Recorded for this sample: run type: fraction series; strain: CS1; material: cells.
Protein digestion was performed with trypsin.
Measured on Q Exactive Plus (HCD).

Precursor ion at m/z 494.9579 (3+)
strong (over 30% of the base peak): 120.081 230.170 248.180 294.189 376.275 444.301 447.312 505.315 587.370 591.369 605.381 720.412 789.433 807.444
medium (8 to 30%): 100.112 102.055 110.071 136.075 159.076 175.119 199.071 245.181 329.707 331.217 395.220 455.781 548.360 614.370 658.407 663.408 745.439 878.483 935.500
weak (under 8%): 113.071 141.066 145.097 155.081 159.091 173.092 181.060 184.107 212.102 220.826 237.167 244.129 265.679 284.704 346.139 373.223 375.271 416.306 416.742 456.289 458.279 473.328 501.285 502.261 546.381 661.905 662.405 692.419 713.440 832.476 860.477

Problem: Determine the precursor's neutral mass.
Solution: From (m/z − 1.00728) × 3 we get 1481.852 Da.

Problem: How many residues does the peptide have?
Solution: It contains 10 residues.

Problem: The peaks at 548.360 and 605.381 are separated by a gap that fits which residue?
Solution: gap=57.021; residue=glycine (G); residue mass=57.021

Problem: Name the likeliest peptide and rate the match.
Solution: [TMT6plex]-TIFESAGTAK[TMT6plex]
Certainty: 99%

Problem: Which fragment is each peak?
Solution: imm(E) = 102.055 | imm(F) = 120.081 | internal SA-H2O = 141.066 | internal TA-CO = 145.097 | internal TA-H2O = 155.081 | internal SA = 159.076 | internal TA = 173.092 | intact tag = 230.170 | y3-H2O++ = 265.679 | y4-H2O++ = 294.189 | y5-H2O++ = 329.707 | b1 = 331.217 | y6-H2O++ = 373.223 | y1 = 376.275 | a2 = 416.306 | b2 = 444.301 | y2 = 447.312 | y3 = 548.360 | y4-H2O = 587.370 | b3 = 591.369 | y4 = 605.381 | y5-H2O = 658.407 | a4 = 692.419 | b4 = 720.412 | y6-H2O = 745.439 | b5-H2O = 789.433 | b5 = 807.444 | b6-H2O = 860.477 | b6 = 878.483 | b7 = 935.500

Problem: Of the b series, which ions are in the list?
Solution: b1, b2, b3, b4, b5, b6 and b7.